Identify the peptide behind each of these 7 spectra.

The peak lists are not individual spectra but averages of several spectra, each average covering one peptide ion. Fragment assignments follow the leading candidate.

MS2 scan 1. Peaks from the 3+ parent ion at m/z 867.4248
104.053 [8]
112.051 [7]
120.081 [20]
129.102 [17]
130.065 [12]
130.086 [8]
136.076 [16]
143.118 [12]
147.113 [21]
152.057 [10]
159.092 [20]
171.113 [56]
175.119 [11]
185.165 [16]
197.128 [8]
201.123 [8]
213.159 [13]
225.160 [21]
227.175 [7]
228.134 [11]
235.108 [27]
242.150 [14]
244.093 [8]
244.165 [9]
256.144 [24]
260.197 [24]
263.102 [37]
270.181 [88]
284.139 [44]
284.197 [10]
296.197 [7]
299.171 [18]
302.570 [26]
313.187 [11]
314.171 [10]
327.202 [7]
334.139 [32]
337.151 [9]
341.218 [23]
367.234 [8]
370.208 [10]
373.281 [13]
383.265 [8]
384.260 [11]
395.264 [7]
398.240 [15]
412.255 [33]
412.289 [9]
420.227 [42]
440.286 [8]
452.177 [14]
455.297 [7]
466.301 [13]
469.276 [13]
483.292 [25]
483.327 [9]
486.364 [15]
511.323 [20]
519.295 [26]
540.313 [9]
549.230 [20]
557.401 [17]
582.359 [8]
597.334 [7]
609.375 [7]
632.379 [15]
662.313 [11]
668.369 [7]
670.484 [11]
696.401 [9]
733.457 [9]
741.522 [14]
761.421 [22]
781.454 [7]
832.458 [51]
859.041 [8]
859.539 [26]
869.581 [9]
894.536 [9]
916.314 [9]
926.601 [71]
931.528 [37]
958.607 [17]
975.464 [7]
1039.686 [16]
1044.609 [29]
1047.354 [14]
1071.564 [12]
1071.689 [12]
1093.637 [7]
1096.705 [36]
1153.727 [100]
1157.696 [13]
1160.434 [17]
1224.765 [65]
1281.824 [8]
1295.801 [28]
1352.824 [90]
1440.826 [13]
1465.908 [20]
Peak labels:
- 147.11: y1 +K
- 260.20: y2 +L
- 420.23: y3 +C[+57.0215]
- 519.30: y4 +V
- 632.38: y5 +L
- 761.42: y6 +E
- 832.46: y7 +A
- 931.53: y8 +V
- 1044.61: y9 +L
- 1157.70: y10 +L
- 1440.83: y12 +PW
- 263.10: b2 +DF
- 334.14: b3 +A
- 916.31: b8
- 1047.35: b9 +M
- 1160.43: b10 +I
- 129.10: y1-H2O
- 130.09: y1-NH3
- 235.11: a2
- 284.20: internal LVA
- 314.17: internal AEL
- 609.38: internal PWLLV
- 104.05: Imm-M
- 120.08: Imm-F
- 136.08: Imm-Y
- 159.09: Imm-W
Peptide call: DFAYC[+57.0215]DSGMIPWLLVAELVC[+57.0215]LK
ID confidence: firm
Alternatives: -

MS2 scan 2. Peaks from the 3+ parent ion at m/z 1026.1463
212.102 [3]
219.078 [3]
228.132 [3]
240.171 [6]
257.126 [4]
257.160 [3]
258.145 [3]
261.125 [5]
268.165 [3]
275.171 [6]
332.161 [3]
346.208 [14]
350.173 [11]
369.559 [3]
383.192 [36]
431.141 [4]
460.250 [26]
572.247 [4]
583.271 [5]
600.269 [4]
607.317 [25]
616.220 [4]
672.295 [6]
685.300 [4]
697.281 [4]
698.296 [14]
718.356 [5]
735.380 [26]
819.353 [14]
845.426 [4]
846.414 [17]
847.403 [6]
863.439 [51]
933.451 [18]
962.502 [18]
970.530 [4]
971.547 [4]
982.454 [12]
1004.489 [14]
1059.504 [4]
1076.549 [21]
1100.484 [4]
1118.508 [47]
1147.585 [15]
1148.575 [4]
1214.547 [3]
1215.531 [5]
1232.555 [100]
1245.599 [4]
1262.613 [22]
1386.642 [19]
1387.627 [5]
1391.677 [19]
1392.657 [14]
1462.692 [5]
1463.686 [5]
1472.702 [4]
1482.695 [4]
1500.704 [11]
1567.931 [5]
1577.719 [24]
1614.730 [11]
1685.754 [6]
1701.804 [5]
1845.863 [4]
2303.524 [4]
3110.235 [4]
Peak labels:
- 275.17: y2 +QK
- 346.21: y3 +A
- 460.25: y4 +N
- 607.32: y5 +F
- 735.38: y6 +Q
- 863.44: y7 +Q
- 962.50: y8 +V
- 1076.55: y9 +N
- 1147.59: y10 +A
- 1262.61: y11 +N[+0.9840]
- 1462.69: y13 +AE
- 1577.72: y14 +D
- 672.30: b6
- 819.35: b7 +F
- 1118.51: b10 +LAD
- 1232.56: b11 +N
- 1386.64: b13 +PG
- 1614.73: b15 +ID
- 257.16: y2-H2O
- 258.15: y2-NH3
- 718.36: y6-NH3
- 846.41: y7-NH3
- 1245.60: y11-NH3
- 1472.70: y27-NH3++
- 1214.55: b11-H2O
- 1215.53: b11-NH3
- 685.30: b13-NH3++
- 1482.70: b14-NH3
- 212.10: internal NP
- 228.13: internal VQ
- 257.13: internal QQ
- 268.17: internal PGI
- 383.19: internal PGID
- 431.14: internal DAEN[+0.9840]
- 583.27: internal PGIDAE
- 1148.58: y10 isotope
- 1387.63: b13 isotope
- 1463.69: y13 isotope
Peptide call: DAAREEFLADNPGIDAEN[+0.9840]ANVQQFNAQK
ID confidence: good
Alternatives: -

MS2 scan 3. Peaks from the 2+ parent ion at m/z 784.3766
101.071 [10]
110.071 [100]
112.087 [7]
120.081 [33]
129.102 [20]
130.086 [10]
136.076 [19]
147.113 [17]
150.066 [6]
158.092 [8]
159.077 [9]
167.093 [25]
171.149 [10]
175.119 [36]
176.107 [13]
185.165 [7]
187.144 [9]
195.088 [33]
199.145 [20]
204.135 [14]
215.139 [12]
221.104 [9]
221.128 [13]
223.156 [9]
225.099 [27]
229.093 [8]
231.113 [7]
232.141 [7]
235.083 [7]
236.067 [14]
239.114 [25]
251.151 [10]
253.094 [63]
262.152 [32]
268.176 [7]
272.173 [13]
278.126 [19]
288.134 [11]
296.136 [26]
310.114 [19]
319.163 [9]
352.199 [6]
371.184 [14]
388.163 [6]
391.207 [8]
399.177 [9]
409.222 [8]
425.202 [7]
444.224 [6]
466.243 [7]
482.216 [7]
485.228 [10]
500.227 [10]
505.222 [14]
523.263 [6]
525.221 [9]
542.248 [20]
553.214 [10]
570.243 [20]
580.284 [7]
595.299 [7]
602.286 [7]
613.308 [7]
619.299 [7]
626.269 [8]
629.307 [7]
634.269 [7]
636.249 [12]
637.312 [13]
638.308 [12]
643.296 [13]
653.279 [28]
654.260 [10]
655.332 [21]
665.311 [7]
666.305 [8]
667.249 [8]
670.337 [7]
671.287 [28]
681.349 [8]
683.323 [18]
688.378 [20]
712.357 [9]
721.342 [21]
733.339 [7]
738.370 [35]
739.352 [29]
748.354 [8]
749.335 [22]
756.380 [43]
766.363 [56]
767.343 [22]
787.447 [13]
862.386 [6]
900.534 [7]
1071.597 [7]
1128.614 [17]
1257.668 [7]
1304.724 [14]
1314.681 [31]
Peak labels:
- 175.12: y1 +R
- 232.14: y2 +G
- 688.38: y7
- 787.45: y8 +V
- 900.53: y9 +L
- 253.09: b2 +DH
- 310.11: b3 +G
- 158.09: y1-NH3
- 235.08: b2-H2O
- 225.10: a2
- 101.07: Imm-Q
- 110.07: Imm-H
- 112.09: Imm-R-NH3
Peptide call: DHGEGGN[+0.9840]LVGSALQGR
ID confidence: firm
Alternatives: -

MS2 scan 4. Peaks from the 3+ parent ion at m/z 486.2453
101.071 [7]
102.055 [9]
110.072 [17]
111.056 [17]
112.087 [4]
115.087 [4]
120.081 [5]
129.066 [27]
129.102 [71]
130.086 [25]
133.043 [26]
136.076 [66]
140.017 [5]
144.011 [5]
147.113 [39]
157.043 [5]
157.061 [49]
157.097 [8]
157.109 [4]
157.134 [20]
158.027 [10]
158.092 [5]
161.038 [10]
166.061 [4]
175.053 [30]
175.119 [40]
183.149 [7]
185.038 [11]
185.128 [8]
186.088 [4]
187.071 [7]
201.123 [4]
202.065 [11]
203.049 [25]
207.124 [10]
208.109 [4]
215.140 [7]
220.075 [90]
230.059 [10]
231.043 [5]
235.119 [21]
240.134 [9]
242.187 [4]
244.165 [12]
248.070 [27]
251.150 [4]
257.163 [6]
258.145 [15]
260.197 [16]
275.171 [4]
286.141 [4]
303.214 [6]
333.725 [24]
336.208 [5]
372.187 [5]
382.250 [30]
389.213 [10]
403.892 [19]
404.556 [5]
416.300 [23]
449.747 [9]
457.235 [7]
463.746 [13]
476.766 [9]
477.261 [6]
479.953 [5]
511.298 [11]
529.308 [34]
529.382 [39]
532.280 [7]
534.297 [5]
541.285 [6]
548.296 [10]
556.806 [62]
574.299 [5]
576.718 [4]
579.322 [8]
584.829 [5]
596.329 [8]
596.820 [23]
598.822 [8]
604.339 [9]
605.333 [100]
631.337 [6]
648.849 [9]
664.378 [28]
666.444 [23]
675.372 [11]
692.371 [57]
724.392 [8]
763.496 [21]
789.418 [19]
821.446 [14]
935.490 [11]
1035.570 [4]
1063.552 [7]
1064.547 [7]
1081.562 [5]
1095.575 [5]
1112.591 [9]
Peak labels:
- 147.11: y1 +K
- 275.17: y2 +Q
- 389.21: y3 +N
- 631.34: y5 +LE
- 556.81: y9++
- 605.33: y10++ +P
- 403.89: y10+++
- 648.85: y11++ +S
- 248.07: b2 +C[+57.0215]S
- 129.10: y1-H2O
- 130.09: y1-NH3
- 257.16: y2-H2O
- 258.15: y2-NH3
- 372.19: y3-NH3
- 1095.58: y9-NH3
- 548.30: y9-NH3++
- 596.33: y10-H2O++
- 596.82: y10-NH3++
- 230.06: b2-H2O
- 133.04: a1
- 220.08: a2
- 579.32: internal PPIRD
- 724.39: internal PIRDLE
- 101.07: Imm-Q
- 102.06: Imm-E
- 112.09: Imm-R-NH3
Peptide call: C[+57.0215]SPPIRDLENQK
ID confidence: firm
Alternatives: -

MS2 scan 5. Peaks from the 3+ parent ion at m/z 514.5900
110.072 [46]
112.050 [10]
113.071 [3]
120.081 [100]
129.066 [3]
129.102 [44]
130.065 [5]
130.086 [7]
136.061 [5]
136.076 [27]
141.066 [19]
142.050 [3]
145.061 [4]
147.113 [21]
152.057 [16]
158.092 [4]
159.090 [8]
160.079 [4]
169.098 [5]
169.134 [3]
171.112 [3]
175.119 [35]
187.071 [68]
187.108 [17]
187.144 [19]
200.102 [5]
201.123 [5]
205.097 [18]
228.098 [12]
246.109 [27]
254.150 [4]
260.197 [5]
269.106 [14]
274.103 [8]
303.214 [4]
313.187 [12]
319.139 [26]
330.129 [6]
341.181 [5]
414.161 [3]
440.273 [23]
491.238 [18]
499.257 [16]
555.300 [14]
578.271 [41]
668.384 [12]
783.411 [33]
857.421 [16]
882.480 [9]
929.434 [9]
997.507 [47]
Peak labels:
- 175.12: y1 +R
- 303.21: y2 +K
- 440.27: y3 +H
- 555.30: y4 +D
- 668.38: y5 +I
- 783.41: y6 +D
- 882.48: y7 +V
- 997.51: y8 +N[+0.9840]
- 499.26: y8++
- 187.07: b2 +DA
- 274.10: b3 +S
- 158.09: y1-NH3
- 414.16: b5-H2O
- 246.11: a3
- 145.06: internal SG
- 330.13: internal N[+0.9840]VD
- 110.07: Imm-H
Peptide call: DASGTIN[+0.9840]VDIDHKR
ID confidence: firm
Alternatives: -

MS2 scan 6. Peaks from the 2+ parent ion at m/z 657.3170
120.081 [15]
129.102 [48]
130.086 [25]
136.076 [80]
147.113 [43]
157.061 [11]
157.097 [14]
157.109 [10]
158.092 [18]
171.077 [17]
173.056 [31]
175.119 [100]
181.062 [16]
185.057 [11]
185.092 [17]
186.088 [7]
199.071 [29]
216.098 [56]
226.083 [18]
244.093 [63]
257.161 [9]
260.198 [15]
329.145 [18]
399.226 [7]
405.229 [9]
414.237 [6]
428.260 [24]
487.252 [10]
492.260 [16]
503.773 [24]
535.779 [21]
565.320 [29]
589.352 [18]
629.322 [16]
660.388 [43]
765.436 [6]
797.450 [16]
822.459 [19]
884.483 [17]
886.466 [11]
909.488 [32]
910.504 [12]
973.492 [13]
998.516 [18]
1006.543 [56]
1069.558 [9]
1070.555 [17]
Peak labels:
- 175.12: y1 +R
- 405.23: y3 +MV
- 589.35: y5 +AI
- 660.39: y6 +A
- 797.45: y7 +H
- 399.23: y7++
- 884.48: y8 +S
- 1070.56: y10 +AN[+0.9840]
- 535.78: y10++
- 173.06: b2 +DG
- 244.09: b3 +A
- 157.11: y1-H2O
- 158.09: y1-NH3
- 257.16: y2-NH3
- 226.08: b3-H2O
- 216.10: a3
Peptide call: DGAAN[+0.9840]SHAAIMVR
ID confidence: firm
Alternatives: -

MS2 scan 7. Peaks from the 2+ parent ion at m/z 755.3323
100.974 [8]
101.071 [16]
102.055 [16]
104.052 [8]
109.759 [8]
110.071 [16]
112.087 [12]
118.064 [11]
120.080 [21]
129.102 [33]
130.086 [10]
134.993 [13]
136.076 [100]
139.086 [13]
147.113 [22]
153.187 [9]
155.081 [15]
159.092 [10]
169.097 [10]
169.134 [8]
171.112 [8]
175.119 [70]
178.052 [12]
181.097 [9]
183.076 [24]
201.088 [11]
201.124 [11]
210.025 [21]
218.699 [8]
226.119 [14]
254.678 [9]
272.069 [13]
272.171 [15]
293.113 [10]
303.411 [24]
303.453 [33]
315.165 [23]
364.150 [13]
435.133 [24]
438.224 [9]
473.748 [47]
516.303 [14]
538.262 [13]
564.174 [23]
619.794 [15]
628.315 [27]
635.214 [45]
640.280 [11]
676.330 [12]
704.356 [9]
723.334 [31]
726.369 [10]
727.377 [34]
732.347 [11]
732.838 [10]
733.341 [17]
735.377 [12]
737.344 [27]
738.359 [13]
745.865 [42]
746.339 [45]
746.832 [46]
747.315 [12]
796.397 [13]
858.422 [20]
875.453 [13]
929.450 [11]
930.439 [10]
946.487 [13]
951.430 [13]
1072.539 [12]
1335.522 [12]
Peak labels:
- 175.12: y1 +R
- 516.30: y4 +ANR
- 875.45: y7 +MVE
- 438.22: y7++
- 946.49: y8 +A
- 473.75: y8++
- 538.26: y9++ +E
- 619.79: y10++ +Y
- 272.07: b2 +C[+39.9949]Q
- 435.13: b3 +Y
- 564.17: b4 +E
- 635.21: b5 +A
- 1335.52: b11
- 628.32: y5-NH3
- 727.38: y6-NH3
- 858.42: y7-NH3
- 929.45: y8-NH3
- 746.34: p-H2O++
- 746.83: p-NH3++
- 183.08: internal EA-H2O
- 201.09: internal EA
- 293.11: internal YE
- 364.15: internal YEA
- 101.07: Imm-Q
- 102.06: Imm-E
- 104.05: Imm-M
- 112.09: Imm-R-NH3
- 136.08: Imm-Y
- 930.44: y8-NH3 isotope
Peptide call: C[+39.9949]QYEAMVEANRR
ID confidence: firm
Alternatives: -

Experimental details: Material from Escherichia coli was analysed. Frag. method: HCD.